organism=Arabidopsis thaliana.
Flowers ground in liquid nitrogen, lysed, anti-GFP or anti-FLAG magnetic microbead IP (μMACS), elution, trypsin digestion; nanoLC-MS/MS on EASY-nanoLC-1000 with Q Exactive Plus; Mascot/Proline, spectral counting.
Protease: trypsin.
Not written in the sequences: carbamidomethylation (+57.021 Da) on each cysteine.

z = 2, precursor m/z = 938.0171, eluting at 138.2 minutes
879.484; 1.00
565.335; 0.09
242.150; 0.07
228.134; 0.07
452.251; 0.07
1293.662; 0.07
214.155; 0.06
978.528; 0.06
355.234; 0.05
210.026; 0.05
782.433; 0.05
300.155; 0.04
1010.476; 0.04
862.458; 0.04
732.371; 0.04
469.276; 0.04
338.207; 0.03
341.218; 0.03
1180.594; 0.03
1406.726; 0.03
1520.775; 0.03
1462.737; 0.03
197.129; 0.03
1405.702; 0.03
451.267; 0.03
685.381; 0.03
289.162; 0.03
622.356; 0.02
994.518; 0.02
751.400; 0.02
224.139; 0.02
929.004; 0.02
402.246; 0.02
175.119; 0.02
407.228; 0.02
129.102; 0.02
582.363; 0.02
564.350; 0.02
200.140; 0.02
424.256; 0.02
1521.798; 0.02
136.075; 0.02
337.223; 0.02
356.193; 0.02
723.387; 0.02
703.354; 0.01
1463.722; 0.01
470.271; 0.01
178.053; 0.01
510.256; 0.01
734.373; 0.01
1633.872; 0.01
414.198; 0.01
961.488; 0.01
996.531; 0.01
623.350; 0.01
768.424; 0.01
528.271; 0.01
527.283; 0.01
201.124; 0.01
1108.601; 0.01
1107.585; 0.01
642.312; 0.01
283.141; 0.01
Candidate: QLLNLGELDPPPWLNR
Match confidence: strong
PTMs: none | Mass error: +7.8 ppm | Explained intensity: 79% | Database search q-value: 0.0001
Marked peaks:
ion	m/z
y1	175.119
y2	289.162
y3	402.246
y5	685.381
y6	782.433
y7	879.484
y8	994.518
y9	1107.585
y11	1293.662
y12	1406.726
y13	1520.775
y14	1633.872
b2	242.150
b3	355.234
b4	469.276
b5	582.363
b7	768.424
b9	996.531
y7-NH3	862.458
b2-H2O	224.139
b3-H2O	337.223
b3-NH3	338.207
b4-H2O	451.267
b4-NH3	452.251
b5-H2O	564.350
b5-NH3	565.335
b6-NH3	622.356
b7-NH3	751.400
b9-H2O	978.528
a2	214.155
parent-H2O²⁺	929.004
internal-LN-CO	200.140
internal-LN	228.134
internal-LLN	341.218
internal-NLGE	414.198
Apparently also in the isolation window: ALDLGPQGIMFPMIESR, 2+, precursor 937.98. Ions: b3 300.155, y6 732.371, y8 1010.476, y10 1180.594, y12 1405.702